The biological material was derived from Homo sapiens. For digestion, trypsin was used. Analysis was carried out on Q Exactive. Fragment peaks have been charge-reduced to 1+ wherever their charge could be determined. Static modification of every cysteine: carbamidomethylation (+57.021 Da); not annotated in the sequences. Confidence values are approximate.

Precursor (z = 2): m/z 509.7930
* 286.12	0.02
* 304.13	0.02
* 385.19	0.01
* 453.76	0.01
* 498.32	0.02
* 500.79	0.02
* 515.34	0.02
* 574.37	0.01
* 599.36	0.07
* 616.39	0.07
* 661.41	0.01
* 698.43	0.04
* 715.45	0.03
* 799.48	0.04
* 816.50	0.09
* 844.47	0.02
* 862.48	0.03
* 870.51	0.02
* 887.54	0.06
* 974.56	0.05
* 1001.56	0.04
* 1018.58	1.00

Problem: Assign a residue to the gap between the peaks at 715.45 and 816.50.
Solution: Subtraction gives 101.05, which matches the residue mass of threonine (T) (101.05).

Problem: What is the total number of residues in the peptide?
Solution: The peptide has 9 residues.

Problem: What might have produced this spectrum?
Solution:
* MATVTALRR | 99%

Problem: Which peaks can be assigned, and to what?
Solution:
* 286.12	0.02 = b3-H2O
* 304.13	0.02 = b3
* 385.19	0.01 = b4-H2O
* 453.76	0.01 = unassigned
* 498.32	0.02 = y4-NH3
* 500.79	0.02 = precursor-H2O++
* 515.34	0.02 = y4
* 574.37	0.01 = unassigned
* 599.36	0.07 = y5-NH3
* 616.39	0.07 = y5
* 661.41	0.01 = unassigned
* 698.43	0.04 = y6-NH3
* 715.45	0.03 = y6
* 799.48	0.04 = y7-NH3
* 816.50	0.09 = y7
* 844.47	0.02 = b8
* 862.48	0.03 = unassigned
* 870.51	0.02 = y8-NH3
* 887.54	0.06 = y8
* 974.56	0.05 = unassigned
* 1001.56	0.04 = unassigned
* 1018.58	1.00 = precursor

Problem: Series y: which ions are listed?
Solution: y4, y5, y6, y7 and y8.

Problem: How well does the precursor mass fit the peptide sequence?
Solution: Calculated m/z 509.7949 implies an error of -3.8 ppm.